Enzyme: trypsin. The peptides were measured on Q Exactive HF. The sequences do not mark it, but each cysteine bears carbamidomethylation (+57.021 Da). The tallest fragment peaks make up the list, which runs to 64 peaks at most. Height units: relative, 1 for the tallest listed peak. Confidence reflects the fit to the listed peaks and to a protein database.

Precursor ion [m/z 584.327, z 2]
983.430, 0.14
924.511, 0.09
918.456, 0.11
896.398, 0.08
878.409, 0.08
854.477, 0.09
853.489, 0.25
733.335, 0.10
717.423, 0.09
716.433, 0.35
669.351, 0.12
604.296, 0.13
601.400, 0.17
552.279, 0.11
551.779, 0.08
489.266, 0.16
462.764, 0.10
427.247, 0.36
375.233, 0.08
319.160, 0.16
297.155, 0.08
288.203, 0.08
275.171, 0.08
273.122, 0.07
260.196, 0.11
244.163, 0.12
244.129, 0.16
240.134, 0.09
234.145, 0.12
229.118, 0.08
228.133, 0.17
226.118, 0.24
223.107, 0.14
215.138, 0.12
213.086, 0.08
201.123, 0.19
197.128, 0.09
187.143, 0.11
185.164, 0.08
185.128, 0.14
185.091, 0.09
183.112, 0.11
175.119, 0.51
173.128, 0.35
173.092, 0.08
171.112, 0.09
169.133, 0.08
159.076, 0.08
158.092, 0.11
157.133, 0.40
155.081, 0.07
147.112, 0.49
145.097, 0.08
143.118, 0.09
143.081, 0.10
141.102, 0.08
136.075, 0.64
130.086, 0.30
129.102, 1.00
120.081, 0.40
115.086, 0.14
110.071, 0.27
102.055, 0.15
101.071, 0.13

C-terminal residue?
Arginine (R)

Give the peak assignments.
  110.07 H immonium
  115.09 a2
  143.08 b2
  158.09 y1-NH3
  175.12 y1
  226.12 b3-H2O
  244.13 b3
  297.16 b4-H2O
  375.23 y3
  427.25 y7(2+)
  462.76 y8(2+)
  601.40 y5
  716.43 y6
  853.49 y7
  924.51 y8

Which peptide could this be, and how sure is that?
AATAHDLLTVR
Reliability: 99%

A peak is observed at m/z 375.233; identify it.
mz=375.233; ion=y3; description=the last 3 residues (TVR), charge 1+

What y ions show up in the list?
y1, y3, y5, y6, y7 and y8.

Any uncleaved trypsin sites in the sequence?
No missed cleavages.